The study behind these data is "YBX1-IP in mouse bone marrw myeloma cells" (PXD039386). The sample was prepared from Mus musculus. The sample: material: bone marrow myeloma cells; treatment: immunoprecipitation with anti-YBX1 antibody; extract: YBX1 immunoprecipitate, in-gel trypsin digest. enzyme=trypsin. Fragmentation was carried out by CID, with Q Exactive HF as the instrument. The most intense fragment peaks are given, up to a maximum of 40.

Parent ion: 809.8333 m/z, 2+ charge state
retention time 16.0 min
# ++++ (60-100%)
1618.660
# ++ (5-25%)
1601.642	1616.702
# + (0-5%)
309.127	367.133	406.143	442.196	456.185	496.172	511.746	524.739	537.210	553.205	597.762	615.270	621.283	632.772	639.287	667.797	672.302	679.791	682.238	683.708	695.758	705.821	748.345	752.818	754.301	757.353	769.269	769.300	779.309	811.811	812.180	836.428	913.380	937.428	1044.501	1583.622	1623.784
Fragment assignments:
937.428,y7
752.818,y11^2+
309.127,b2
553.205,b4
682.238,b5
769.269,b6
524.739,y8-H2O^2+
406.143,b3-H2O
1618.660,precursor
Top candidate: NH[Carbamidomethyl]DEESLEC[Carbamidomethyl]LC[Carbamidomethyl]R
P(correct): 0.35
Measured neutral mass: 1617.652 Da